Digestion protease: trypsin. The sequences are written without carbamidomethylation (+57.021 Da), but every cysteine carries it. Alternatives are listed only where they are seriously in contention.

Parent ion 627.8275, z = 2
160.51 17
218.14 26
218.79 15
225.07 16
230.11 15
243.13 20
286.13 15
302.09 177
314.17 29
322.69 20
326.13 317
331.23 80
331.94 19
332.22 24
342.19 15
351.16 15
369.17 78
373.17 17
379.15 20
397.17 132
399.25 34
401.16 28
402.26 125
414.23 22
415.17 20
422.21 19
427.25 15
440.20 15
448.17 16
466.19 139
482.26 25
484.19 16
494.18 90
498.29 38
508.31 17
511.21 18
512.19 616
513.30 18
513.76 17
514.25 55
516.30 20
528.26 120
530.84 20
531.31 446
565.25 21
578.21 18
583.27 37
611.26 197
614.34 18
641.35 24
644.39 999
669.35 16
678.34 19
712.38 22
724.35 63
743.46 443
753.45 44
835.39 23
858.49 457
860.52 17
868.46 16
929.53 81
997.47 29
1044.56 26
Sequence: (-17.03)-QVDADVLEALAK
Confidence: almost certain
Mods: cyclisation to pyroglutamate on the N-terminus
Molecular formula: C55H91N13O20
Theoretical neutral mass: 1253.6503 Da
Mass error: -7.9 ppm
Precursor neutral mass: 1253.640 Da
Order taken from the database: Q1-D3, L10-K12
Peak annotations: y6 = 644.39, b5 = 512.19, y8 = 858.49, y5 = 531.31, y7 = 743.46, b3 = 326.13, b6 = 611.26, b4 = 397.17, y4 = 402.26, b5-H2O = 494.18, y9 = 929.53, y3 = 331.23, a4 = 369.17, b7 = 724.35, a6 = 583.27, internal LEA = 314.17, internal LE = 243.13, y5-H2O = 513.30